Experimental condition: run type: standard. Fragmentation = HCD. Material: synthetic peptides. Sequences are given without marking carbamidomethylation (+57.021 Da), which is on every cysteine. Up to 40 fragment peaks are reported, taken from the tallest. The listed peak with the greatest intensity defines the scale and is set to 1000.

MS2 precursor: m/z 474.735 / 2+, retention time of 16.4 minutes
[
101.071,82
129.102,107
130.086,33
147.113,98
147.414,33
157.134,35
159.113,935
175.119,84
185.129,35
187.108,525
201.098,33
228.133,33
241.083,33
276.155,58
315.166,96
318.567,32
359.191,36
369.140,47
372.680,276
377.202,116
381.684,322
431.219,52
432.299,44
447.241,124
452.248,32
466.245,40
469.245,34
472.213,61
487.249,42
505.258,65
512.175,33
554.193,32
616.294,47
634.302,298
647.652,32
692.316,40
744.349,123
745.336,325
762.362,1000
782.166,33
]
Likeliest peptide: SVQEQTEK [very strong, 99%]
Calculated mass: 947.4560 Da | Cleavages seen: 7 of 7 | Observed mass: 947.455 Da | Residues whose order the peaks leave open: none
Fragment assignments:
  101.07 Q immonium
  129.10 y1-H2O
  130.09 y1-NH3
  147.11 y1
  159.11 a2
  187.11 b2
  228.13 int. VQ
  276.16 y2
  315.17 b3
  359.19 y3-H2O
  372.68 y6-H2O²⁺
  377.20 y3
  381.68 y6²⁺
  431.22 y7²⁺
  487.25 y4-H2O
  505.26 y4
  616.29 y5-H2O
  634.30 y5
  744.35 y6-H2O
  745.34 y6-NH3
  762.36 y6